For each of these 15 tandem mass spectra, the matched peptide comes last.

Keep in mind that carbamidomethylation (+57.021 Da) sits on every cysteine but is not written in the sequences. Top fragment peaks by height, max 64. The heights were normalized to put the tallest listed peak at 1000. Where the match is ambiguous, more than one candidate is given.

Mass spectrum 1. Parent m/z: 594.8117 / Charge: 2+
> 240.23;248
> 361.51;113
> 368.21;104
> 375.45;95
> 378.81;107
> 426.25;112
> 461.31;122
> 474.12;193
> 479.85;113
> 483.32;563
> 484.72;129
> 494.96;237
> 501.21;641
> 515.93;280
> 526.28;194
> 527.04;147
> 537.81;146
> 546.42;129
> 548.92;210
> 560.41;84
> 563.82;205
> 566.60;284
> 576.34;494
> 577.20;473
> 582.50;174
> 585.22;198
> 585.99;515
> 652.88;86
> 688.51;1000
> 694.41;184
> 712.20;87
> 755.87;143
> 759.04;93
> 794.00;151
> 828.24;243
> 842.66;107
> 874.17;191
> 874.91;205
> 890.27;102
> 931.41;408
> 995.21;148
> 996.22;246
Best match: GTVGWVDLWR
Certainty: high, 98%
PTMs: none | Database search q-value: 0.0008
Labelled peaks: 240.23 (b3-H2O) | 474.12 (y3) | 483.32 (b5-H2O) | 501.21 (b5) | 515.93 (y8(2+)) | 585.99 (precursor-H2O(2+)) | 688.51 (y5) | 828.24 (b8) | 874.17 (y6) | 931.41 (y7)

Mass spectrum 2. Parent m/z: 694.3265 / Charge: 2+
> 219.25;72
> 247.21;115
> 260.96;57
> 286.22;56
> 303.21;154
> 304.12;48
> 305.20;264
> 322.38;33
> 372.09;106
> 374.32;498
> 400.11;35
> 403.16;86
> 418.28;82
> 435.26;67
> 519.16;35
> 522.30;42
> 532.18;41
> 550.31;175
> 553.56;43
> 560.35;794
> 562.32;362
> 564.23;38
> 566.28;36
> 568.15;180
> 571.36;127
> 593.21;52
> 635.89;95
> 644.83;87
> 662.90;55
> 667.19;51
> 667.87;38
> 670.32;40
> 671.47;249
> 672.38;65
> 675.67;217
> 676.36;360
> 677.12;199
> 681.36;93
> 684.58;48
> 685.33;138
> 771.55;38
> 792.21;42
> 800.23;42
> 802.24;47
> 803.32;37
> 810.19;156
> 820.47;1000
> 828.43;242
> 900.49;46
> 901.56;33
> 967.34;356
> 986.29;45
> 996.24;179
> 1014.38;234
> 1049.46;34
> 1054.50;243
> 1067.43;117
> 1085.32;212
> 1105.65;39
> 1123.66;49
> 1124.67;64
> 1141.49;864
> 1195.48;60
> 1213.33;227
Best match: VFSSFMEWAQR
Certainty: high, 99%
PTMs: none | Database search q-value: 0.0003
Labelled peaks: 219.25 (a2) | 247.21 (b2) | 286.22 (y2-NH3) | 303.21 (y2) | 374.32 (y3) | 403.16 (b4-H2O) | 550.31 (b5-H2O) | 560.35 (y4) | 562.32 (y9-H2O(2+)) | 568.15 (b5) | 571.36 (y9(2+)) | 635.89 (y10-H2O(2+)) | 644.83 (y10(2+)) | 671.47 (y5-H2O or a6) | 681.36 (b6-H2O) | 685.33 (precursor-H2O(2+)) | 802.24 (y6-H2O) | 820.47 (y6) | 828.43 (b7) | 967.34 (y7) | 1014.38 (b8) | 1054.50 (y8) | 1067.43 (b9-H2O) | 1085.32 (b9) | 1123.66 (y9-H2O) | 1141.49 (y9) | 1195.48 (b10-H2O) | 1213.33 (b10)

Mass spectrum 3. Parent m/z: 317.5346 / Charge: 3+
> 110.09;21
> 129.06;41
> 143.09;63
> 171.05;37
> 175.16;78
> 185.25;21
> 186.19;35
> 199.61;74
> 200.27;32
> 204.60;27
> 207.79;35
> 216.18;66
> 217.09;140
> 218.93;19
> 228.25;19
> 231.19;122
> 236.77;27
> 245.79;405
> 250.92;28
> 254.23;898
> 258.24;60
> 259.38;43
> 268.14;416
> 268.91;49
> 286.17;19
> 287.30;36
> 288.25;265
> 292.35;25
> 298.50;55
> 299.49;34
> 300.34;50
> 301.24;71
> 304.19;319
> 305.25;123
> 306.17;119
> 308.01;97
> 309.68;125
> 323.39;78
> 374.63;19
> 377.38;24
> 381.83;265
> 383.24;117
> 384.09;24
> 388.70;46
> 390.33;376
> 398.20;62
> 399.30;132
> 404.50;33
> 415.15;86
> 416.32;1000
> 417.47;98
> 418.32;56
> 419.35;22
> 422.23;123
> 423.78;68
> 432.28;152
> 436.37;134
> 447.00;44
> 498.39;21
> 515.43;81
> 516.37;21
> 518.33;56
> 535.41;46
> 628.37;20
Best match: GKHLVQLR
Certainty: high, 99%
PTMs: none | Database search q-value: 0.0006
Labelled peaks: 110.09 (imm. H) | 175.16 (y1) | 186.19 (b2) | 258.24 (y4(2+)) | 268.14 (b5(2+)) | 288.25 (y2) | 383.24 (y6(2+)) | 399.30 (y3-NH3) | 416.32 (y3) | 417.47 (y3+i) | 436.37 (b4) | 515.43 (y4) | 516.37 (y4+i) | 535.41 (b5)

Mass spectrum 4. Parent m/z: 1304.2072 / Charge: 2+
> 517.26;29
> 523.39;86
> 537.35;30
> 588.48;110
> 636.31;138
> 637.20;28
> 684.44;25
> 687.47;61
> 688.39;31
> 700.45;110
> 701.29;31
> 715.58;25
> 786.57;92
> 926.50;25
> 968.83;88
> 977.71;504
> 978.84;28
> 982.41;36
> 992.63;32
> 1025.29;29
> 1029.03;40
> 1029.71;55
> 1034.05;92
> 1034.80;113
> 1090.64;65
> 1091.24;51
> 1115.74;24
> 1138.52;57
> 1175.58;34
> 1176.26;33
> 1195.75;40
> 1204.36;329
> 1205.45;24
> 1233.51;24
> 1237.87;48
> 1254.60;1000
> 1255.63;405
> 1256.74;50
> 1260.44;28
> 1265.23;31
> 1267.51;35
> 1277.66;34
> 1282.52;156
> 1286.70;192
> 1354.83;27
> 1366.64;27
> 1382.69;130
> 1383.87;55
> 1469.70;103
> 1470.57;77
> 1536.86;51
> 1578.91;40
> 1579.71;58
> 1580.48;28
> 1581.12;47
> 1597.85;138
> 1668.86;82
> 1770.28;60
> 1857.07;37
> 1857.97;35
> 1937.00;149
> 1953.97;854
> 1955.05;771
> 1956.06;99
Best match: TVGGILLPSTAQSKPQGGEVVAVGEGR
Certainty: high, 99%
PTMs: none | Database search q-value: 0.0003
Labelled peaks: 517.26 (y5) | 523.39 (b6-H2O) | 588.48 (y6) | 636.31 (b7-H2O) | 637.20 (b7-H2O+i) | 687.47 (y7) | 688.39 (y7+i) | 786.57 (y8) | 977.71 (y20(2+)) | 992.63 (b11-H2O) | 1029.71 (y11) | 1034.05 (y21(2+)) | 1090.64 (y22(2+)) | 1175.58 (y24(2+)) | 1204.36 (y25(2+)) | 1254.60 (y13) | 1255.63 (y13+i) | 1382.69 (y14) | 1383.87 (y14+i) | 1469.70 (y15) | 1470.57 (y15+i) | 1578.91 (b16) | 1579.71 (y16-H2O) | 1597.85 (y16) | 1668.86 (y17) | 1857.07 (y19) | 1857.97 (y19+i) | 1937.00 (y20-NH3) | 1953.97 (y20) | 1955.05 (y20+i)

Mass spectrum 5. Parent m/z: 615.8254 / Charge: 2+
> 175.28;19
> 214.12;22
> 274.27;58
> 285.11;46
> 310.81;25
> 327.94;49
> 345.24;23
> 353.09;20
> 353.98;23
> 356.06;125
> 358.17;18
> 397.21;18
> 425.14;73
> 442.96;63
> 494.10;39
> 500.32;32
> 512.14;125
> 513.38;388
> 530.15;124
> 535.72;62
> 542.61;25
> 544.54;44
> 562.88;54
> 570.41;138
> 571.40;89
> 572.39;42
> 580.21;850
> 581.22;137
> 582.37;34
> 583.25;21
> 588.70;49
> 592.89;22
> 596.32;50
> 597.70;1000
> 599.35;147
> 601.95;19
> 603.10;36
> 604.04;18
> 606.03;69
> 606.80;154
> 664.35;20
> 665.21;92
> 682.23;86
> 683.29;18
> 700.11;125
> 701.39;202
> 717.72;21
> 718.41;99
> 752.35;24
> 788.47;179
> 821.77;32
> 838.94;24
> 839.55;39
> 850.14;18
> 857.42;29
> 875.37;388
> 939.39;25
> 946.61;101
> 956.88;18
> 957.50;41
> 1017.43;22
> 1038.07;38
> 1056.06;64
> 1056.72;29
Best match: AAAAASSSTPAAVR
Certainty: high, 99%
PTMs: none | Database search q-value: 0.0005
Labelled peaks: 214.12 (b3) | 274.27 (y2) | 285.11 (b4) | 345.24 (y3) | 356.06 (b5) | 425.14 (b6-H2O) | 512.14 (b7-H2O) | 513.38 (y5) | 530.15 (b7) | 580.21 (y13(2+)) | 596.32 (y6-H2O) | 599.35 (b8-H2O) | 606.80 (precursor-H2O(2+)) | 701.39 (y7) | 718.41 (b9) | 788.47 (y8) | 857.42 (y9-H2O) | 875.37 (y9) | 939.39 (b12-H2O) | 946.61 (y10) | 957.50 (b12) | 1017.43 (y11) | 1056.72 (b13)

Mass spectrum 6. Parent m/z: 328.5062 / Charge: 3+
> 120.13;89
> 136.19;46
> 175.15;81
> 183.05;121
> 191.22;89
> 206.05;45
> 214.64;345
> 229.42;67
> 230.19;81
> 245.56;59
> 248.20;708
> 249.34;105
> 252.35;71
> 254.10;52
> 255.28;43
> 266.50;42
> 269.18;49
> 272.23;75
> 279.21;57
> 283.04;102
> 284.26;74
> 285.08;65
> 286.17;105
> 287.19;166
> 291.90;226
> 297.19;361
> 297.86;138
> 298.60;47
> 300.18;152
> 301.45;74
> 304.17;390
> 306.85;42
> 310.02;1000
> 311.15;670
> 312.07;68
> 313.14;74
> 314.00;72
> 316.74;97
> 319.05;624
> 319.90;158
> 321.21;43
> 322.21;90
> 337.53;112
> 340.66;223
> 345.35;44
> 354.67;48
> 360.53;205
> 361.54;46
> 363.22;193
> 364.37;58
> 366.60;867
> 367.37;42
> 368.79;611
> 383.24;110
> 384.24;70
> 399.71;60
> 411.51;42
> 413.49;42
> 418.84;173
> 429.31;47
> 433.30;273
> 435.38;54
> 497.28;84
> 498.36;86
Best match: FRPGYDTK
Certainty: high, 99%
PTMs: none | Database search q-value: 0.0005
Labelled peaks: 120.13 (imm. F) | 136.19 (imm. Y) | 248.20 (y2) | 286.17 (b2-H2O) | 287.19 (b2-NH3) | 304.17 (b2) | 340.66 (y6(2+)) | 363.22 (y3) | 364.37 (y3+i) | 368.79 (b6(2+)) | 383.24 (b3-H2O) | 418.84 (y7(2+))

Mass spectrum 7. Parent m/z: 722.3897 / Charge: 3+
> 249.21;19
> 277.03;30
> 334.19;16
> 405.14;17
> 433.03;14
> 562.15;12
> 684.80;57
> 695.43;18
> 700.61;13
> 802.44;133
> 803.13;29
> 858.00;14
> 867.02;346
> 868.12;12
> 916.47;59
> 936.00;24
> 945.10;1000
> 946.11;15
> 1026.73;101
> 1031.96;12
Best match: IYGVEPTESAILSGGRPGPHK
Certainty: fairly high, 90%
PTMs: none | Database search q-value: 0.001
Labelled peaks: 277.03 (b2) | 562.15 (b5) | 684.80 (y20(3+)) | 802.44 (y16(2+)) | 867.02 (y17(2+)) | 916.47 (y18(2+)) | 936.00 (y19-H2O(2+)) | 945.10 (y19(2+)) | 1026.73 (y20(2+))

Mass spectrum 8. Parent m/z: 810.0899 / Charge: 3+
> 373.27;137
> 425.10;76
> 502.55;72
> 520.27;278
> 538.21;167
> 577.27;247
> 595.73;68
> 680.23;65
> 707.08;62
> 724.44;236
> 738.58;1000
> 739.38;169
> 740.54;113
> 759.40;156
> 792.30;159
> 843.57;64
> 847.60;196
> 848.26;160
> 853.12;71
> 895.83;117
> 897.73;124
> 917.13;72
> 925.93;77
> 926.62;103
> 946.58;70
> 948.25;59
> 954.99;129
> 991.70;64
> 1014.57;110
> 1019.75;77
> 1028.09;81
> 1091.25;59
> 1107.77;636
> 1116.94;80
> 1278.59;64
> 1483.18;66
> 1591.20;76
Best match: DVPIITPAELAEADGVIFGFPTR
Certainty: fairly high, 90%
PTMs: none | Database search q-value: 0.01 | Protein's organism: Oryza sativa
Labelled peaks: 373.27 (y3) | 425.10 (b4) | 520.27 (y4) | 538.21 (b5) | 577.27 (y5) | 724.44 (y6) | 853.12 (b17(2+)) | 895.83 (y17(2+)) | 926.62 (b18(2+)) | 954.99 (b19(2+)) | 1019.75 (b20-H2O(2+)) | 1107.77 (y21(2+))

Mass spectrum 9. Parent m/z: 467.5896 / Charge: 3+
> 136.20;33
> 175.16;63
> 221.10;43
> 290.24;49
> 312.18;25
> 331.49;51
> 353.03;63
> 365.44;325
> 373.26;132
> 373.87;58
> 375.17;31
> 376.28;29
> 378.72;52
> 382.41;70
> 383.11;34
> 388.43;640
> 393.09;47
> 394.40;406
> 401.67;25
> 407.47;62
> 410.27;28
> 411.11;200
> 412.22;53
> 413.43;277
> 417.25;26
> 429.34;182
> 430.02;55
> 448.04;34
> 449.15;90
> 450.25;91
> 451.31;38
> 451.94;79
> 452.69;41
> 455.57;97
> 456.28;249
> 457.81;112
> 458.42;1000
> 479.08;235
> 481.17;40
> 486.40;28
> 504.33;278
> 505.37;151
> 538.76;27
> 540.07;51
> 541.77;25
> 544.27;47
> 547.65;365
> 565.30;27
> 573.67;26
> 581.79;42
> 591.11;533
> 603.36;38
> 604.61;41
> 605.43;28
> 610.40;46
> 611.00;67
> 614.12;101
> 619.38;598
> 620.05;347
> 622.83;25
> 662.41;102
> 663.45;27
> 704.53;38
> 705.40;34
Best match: YGSHVYIIHRR
Certainty: high, 99%
PTMs: none | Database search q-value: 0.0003 | Protein's organism: Oryza sativa
Labelled peaks: 175.16 (y1) | 221.10 (b2) | 365.44 (y8(3+)) | 394.40 (y9(3+)) | 411.11 (b7(2+)) | 413.43 (y10(3+)) | 429.34 (y6(2+)) | 450.25 (y3-H2O) | 458.42 (b8-H2O(2+)) | 479.08 (y7(2+)) | 544.27 (b5) | 547.65 (y8(2+)) | 591.11 (y9(2+)) | 614.12 (b10(2+)) | 619.38 (y10(2+))

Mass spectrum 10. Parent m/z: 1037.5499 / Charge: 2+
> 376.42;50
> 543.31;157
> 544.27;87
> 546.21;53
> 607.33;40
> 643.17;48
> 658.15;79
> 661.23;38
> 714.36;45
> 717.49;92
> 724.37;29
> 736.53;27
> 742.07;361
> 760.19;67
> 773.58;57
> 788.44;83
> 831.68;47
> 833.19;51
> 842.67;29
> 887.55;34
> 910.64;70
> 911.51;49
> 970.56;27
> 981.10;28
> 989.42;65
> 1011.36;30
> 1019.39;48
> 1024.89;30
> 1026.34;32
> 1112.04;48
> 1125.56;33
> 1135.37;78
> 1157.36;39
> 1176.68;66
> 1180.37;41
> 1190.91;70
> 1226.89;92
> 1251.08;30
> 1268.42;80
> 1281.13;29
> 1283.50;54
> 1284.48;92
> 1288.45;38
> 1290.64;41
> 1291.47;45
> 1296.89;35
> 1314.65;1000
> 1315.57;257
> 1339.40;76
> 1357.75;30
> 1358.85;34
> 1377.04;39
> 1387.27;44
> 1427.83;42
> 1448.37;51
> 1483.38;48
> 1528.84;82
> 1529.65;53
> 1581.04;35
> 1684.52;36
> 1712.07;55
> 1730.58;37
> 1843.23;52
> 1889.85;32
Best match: AFEVVTLPCGLVAGDTVLGR
Certainty: fairly high, 90%
PTMs: only the fixed ones | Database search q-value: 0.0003
Labelled peaks: 546.21 (b5) | 714.36 (y14(2+)) | 717.49 (y7) | 788.44 (y8) | 887.55 (y9) | 989.42 (a9) | 1268.42 (b12-H2O) | 1314.65 (y13) | 1315.57 (y13+i) | 1357.75 (b13) | 1427.83 (y14) | 1528.84 (y15)

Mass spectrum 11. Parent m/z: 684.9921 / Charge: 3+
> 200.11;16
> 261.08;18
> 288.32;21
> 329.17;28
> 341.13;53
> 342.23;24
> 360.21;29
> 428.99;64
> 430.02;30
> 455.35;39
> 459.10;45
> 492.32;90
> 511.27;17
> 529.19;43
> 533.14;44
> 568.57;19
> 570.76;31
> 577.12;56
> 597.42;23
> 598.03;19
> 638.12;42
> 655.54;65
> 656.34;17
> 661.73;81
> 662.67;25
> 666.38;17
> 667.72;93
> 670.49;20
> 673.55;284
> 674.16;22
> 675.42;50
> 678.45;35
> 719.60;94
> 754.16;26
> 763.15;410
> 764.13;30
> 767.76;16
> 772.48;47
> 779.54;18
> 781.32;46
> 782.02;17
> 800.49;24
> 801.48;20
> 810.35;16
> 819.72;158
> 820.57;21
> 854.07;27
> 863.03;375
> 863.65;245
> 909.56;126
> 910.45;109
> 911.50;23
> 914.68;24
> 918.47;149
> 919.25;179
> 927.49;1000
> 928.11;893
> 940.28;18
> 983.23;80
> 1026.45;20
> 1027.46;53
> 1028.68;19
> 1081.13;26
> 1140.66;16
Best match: AQESLSDEERETWGFLR
Certainty: high, 99%
PTMs: none | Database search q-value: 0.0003
Labelled peaks: 200.11 (b2) | 288.32 (y2) | 329.17 (b3) | 492.32 (y4) | 529.19 (b5) | 597.42 (y9(2+)) | 661.73 (y10(2+) or y16(3+)) | 678.45 (y5) | 719.60 (y11(2+)) | 763.15 (y12(2+)) | 781.32 (b13(2+)) | 819.72 (y13(2+)) | 863.03 (y14(2+)) | 918.47 (y15-H2O(2+)) | 919.25 (y15-NH3(2+)) | 927.49 (y15(2+))

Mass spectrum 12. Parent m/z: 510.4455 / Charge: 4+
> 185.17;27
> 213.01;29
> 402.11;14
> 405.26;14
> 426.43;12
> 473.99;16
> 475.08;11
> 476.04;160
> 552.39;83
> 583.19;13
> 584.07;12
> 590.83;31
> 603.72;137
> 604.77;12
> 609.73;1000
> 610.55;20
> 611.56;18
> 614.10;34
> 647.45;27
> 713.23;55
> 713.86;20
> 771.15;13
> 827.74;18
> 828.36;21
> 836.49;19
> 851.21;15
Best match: VIGDGGDPDGHDDDDEHHH
Certainty: fairly high, 90%
PTMs: none | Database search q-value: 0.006
Labelled peaks: 185.17 (a2) | 213.01 (b2) | 476.04 (y12(3+)) | 552.39 (y15(3+)) | 590.83 (y16(3+)) | 603.72 (y17-H2O(3+)) | 609.73 (y17(3+)) | 614.10 (b7) | 647.45 (y18(3+)) | 713.23 (y12(2+))

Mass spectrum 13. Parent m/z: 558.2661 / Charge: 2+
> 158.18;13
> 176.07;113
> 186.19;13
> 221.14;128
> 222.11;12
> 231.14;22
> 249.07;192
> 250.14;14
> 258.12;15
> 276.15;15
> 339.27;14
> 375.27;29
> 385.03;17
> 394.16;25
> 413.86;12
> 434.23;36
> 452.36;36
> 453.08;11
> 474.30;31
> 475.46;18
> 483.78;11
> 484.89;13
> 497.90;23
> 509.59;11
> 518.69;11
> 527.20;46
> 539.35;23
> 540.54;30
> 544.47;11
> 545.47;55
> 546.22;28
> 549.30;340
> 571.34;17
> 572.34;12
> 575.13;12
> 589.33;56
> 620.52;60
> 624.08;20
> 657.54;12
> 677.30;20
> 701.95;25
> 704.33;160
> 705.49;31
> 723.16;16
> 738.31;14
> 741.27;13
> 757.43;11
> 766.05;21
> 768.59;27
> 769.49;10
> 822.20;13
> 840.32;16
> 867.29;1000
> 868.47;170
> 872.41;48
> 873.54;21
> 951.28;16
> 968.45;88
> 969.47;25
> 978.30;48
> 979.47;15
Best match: FTYDDVVEK
Certainty: high, 99%
PTMs: none | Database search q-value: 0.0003
Labelled peaks: 221.14 (a2) | 231.14 (b2-H2O) | 249.07 (b2) | 375.27 (y3) | 394.16 (b3-H2O) | 434.23 (y7(2+)) | 474.30 (y4) | 527.20 (b4) | 549.30 (precursor-H2O(2+)) | 589.33 (y5) | 704.33 (y6) | 705.49 (y6+i) | 867.29 (y7) | 868.47 (y7+i) | 968.45 (y8)

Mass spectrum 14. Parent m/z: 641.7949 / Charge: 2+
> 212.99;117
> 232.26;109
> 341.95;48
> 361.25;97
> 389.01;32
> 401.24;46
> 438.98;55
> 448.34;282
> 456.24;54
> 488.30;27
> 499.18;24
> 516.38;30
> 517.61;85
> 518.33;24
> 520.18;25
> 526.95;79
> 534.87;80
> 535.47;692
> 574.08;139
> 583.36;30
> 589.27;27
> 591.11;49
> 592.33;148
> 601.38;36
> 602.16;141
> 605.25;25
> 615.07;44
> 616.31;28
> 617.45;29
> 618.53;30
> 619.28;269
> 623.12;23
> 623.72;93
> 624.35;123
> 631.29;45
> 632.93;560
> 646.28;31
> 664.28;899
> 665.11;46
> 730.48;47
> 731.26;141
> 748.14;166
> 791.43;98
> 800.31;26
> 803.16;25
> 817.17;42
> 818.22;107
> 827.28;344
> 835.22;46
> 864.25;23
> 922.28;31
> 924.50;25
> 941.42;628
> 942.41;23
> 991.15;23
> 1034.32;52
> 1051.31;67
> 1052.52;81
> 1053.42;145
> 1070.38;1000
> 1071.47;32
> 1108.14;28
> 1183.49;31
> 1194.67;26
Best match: VLENYESSEGR
Certainty: high, 99%
PTMs: none | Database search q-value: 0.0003
Labelled peaks: 212.99 (b2) | 232.26 (y2) | 361.25 (y3) | 448.34 (y4) | 456.24 (b4) | 518.33 (y5-NH3) | 535.47 (y5) | 592.33 (y10(2+)) | 601.38 (b5-H2O) | 602.16 (b5-NH3) | 619.28 (b5) | 632.93 (precursor-H2O(2+)) | 646.28 (y6-H2O) | 664.28 (y6) | 665.11 (y6+i) | 731.26 (b6-NH3) | 748.14 (b6) | 818.22 (b7-NH3) | 827.28 (y7) | 835.22 (b7) | 922.28 (b8) | 924.50 (y8-NH3) | 941.42 (y8) | 942.41 (y8+i) | 1034.32 (b9-NH3) | 1051.31 (b9) | 1052.52 (y9-H2O) | 1053.42 (y9-NH3) | 1070.38 (y9) | 1071.47 (y9+i) | 1183.49 (y10)

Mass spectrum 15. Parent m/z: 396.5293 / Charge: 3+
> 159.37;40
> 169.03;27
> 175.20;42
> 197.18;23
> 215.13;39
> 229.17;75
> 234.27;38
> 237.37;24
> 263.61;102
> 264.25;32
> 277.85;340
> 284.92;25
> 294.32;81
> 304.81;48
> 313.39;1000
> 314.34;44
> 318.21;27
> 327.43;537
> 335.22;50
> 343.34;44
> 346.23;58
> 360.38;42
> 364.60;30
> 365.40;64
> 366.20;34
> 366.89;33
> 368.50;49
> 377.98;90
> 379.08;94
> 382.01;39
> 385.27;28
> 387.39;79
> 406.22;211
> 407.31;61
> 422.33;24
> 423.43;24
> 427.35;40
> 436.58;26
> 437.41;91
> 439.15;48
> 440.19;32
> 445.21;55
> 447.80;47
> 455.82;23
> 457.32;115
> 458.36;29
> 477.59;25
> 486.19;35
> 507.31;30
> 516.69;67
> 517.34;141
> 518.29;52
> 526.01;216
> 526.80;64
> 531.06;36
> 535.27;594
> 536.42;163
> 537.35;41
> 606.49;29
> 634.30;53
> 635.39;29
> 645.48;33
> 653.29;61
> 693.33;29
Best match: HRYPVEACR
Certainty: high, 99%
PTMs: only the fixed ones | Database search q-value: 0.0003
Labelled peaks: 175.20 (y1) | 277.85 (b4(2+)) | 294.32 (b2) | 327.43 (b5(2+)) | 335.22 (y2) | 406.22 (y3) | 407.31 (y3+i) | 457.32 (b3) | 458.36 (b3+i) | 526.01 (y8(2+)) | 535.27 (y4) | 536.42 (y4+i) | 634.30 (y5) | 653.29 (b5)

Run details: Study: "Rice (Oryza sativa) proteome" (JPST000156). Sample source (organism): Oryza sativa. Tryptic digests of cultured rice cell proteins, optionally fractionated by SCX or IEF; nanoLC-MS/MS on an LTQ Orbitrap hybrid ion trap-orbitrap. Enzymatic digestion was performed using trypsin. Instrument: LTQ Orbitrap. Fragment masses are of low resolution, good to about 0.5 m/z.